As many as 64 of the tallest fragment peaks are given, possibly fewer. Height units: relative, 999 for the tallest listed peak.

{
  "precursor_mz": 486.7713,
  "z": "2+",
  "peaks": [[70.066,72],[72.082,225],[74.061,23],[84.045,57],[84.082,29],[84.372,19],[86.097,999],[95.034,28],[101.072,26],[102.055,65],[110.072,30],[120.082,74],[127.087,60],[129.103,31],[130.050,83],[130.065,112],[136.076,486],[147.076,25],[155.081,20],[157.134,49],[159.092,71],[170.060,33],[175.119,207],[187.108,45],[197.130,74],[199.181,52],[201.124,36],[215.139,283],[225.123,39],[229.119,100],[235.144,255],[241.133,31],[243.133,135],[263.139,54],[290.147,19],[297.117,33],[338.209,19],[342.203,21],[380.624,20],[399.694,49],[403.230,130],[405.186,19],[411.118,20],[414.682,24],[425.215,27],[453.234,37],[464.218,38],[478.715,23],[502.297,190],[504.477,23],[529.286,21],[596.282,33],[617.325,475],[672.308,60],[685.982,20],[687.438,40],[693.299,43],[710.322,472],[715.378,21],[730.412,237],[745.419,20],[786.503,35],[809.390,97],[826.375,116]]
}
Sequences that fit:
* ELIDVLDR, 99%
Modified residues: none; Calculated monoisotopic mass: 971.5288 Da; Precursor error: -0.7 ppm; Explained intensity: 52%; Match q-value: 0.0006; From protein: N-acetylmuramic acid 6-phosphate phosphatase (mupP, Q9HZ62); Position in protein: 214-221; Protein's organism: Pseudomonas aeruginosa; Order not shown by the fragments: E1-L2
Peak identities:
175.119 → y1
290.147 → y2
403.230 → y3
502.297 → y4
617.325 → y5
730.412 → y6
243.133 → b2
225.123 → b2-H2O
338.209 → b3-H2O
453.234 → b4-H2O
102.055 → a1
215.139 → a2
201.124 → int ID-CO
229.119 → int ID
342.203 → int LID
72.082 → imm V
84.045 → imm E-H2O
86.097 → imm L/I

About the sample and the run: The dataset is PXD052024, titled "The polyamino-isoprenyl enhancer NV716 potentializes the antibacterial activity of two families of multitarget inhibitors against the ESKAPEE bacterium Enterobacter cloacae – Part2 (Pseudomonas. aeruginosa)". Sample organism: Pseudomonas aeruginosa BWHPSA046. The sample: strain: PAO1; material: total cell lysate; extract: streptavidin enrichment of desthiobiotin-clicked proteins. The digest was prepared with trypsin. The measurements were made on Q Exactive Plus. Peaks come from MaxQuant's processed lists, in which most multiply charged fragments are given as 1+.